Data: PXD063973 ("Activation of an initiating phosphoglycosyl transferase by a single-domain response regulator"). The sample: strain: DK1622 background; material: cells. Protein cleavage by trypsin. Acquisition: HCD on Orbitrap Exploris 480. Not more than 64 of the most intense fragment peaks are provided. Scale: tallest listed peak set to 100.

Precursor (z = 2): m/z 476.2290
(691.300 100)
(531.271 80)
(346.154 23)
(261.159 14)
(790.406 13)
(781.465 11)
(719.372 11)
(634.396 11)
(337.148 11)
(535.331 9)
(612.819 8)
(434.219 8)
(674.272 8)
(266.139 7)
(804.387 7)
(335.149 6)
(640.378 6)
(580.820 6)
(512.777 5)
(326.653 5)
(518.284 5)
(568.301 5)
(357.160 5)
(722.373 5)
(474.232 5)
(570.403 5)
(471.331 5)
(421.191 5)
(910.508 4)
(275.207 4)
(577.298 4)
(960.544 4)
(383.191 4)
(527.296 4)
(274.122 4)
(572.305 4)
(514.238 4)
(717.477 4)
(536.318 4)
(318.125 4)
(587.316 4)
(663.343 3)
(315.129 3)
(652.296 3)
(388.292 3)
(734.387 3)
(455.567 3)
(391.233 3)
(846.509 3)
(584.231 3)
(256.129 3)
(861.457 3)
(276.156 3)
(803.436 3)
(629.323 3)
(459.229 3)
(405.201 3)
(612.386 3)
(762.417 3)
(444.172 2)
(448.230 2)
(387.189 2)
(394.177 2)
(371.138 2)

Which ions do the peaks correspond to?
261.16 b2; 266.14 y4++; 274.12 internal-IC[+57.0215]; 318.13 y2-NH3; 335.15 y2; 346.15 y5++; 357.16 internal-C[+57.0215]PV; 421.19 b3; 434.22 y3; 531.27 y4; 674.27 y5-NH3; 691.30 y5; 804.39 y6

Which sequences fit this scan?
FIC[+57.0215]PVC[+57.0215]R - 99%
Apparently also in the isolation window: TTAENEFVM[+15.9949]LKK (3+), giving 275.21 y2; 388.29 y3; 535.33 y4; 634.40 y5; 781.47 y6; 910.51 y7